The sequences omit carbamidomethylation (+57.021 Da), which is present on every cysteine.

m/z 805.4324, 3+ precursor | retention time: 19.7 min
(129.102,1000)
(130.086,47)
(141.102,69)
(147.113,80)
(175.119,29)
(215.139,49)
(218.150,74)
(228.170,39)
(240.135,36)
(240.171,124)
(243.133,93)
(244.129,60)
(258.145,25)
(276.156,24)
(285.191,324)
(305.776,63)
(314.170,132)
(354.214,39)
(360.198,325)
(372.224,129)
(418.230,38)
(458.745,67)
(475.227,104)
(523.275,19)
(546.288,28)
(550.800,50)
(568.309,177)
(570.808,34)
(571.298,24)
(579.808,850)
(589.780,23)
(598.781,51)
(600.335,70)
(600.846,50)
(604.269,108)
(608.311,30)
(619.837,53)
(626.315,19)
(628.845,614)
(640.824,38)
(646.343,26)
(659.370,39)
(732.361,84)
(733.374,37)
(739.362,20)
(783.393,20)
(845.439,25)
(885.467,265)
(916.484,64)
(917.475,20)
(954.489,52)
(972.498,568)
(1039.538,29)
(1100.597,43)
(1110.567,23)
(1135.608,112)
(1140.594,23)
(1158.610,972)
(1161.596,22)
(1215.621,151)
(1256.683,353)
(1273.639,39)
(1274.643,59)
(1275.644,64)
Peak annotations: none made
Putative peptide: unidentified
Precursor neutral mass: 2413.275 Da

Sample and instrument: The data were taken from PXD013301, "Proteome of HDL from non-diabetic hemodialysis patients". Sampled organism(s): Homo sapiens. The study characterises the protein composition of HDL particles isolated from plasma of non-diabetic hemodialysis patients and compares it with HDL from healthy potential kidney donors. Label-free quantification identifies HDL proteins that are more or less abundant in hemodialysis patients. The sample: material: HDL from plasma; clinical group: hemodialysis, non-diabetic. Cleaved with trypsin. Tandem mass spectra were obtained on Q Exactive.